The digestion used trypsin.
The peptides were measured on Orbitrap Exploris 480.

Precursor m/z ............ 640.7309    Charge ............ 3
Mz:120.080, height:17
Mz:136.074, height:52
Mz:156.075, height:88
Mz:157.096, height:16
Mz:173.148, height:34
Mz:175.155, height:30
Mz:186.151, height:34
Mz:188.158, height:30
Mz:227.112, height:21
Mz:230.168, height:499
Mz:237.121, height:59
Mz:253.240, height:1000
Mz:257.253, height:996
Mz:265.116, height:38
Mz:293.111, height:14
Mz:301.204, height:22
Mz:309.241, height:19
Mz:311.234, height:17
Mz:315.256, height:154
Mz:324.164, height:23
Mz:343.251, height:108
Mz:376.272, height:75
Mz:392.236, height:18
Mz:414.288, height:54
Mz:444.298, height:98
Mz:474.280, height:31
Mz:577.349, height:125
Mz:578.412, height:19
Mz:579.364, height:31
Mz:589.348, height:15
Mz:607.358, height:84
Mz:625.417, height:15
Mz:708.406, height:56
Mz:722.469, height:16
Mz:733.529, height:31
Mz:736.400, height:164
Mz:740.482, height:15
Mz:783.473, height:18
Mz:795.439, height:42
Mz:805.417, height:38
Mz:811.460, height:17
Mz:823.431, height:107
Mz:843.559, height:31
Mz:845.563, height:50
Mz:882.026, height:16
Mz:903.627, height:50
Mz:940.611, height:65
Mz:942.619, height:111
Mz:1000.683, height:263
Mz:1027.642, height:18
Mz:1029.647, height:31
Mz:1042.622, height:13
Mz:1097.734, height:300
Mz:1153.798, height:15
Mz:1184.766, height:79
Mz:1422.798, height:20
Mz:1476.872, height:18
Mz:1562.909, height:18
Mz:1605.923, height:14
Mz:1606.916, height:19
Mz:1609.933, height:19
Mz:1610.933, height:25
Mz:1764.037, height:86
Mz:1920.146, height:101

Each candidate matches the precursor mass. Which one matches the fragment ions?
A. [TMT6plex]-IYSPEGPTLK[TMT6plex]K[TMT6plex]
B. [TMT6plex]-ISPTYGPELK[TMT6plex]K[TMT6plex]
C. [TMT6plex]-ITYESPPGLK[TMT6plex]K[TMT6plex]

Candidate C.

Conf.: 0.99
Peak assignments: {"whole tag": 230.168, "y(6)": 1097.734, "y(5)": 1000.683, "b(4)": 736.400, "a(1)": 315.256, "b(1)": 343.251, "b(5)": 823.431, "b(2)": 444.298, "b(3)": 607.358, "y(7)": 1184.766, "y(1)": 376.272, "a(4)": 708.406, "Y immonium": 136.074, "y(4)": 903.627, "a(5)": 795.439, "b(5)-H2O": 805.417, "y(2)": 733.529, "a(3)": 579.364, "y(9)": 1476.872, "int(PPGLK[TMT6plex])": 722.469, "int(PGLK[TMT6plex])": 625.417, "b(3)-H2O": 589.348}